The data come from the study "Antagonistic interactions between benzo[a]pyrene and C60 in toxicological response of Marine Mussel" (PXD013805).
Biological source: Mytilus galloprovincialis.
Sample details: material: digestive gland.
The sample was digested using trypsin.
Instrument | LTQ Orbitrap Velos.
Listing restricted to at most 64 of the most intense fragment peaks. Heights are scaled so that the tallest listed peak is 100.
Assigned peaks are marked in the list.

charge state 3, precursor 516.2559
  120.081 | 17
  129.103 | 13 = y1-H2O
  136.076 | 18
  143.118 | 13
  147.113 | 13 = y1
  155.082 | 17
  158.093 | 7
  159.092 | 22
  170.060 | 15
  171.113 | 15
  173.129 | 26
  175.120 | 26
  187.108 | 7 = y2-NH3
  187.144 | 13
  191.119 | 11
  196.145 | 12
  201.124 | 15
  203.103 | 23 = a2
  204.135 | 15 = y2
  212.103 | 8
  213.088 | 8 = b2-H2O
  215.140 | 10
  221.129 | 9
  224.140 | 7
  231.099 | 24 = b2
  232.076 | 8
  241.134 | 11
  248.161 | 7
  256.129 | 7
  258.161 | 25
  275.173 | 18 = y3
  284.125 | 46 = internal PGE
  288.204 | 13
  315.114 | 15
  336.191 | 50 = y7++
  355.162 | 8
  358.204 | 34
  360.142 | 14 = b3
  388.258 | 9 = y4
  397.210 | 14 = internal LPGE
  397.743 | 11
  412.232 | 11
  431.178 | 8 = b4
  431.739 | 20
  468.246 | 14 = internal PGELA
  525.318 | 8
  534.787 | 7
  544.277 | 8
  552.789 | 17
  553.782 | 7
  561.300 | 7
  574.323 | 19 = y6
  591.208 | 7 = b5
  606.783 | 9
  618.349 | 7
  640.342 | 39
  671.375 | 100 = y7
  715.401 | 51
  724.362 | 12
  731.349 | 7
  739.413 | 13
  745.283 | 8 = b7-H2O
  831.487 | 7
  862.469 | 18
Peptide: TEEAC[Carbamidomethyl]ATLPGELAGK
Est. probability: 99%
Other possibilities: nothing close
Molecular formula: C64H107N17O25S; Calculated monoisotopic mass: 1545.7345 Da; Precursor mass error: +7.4 ppm; Bond coverage: 10 of 14; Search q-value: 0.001; Protein: Arginine kinase (MGAL_10B039074, A0A8B6G3L2); Organism: Mytilus galloprovincialis; Precursor neutral mass: 1545.746 Da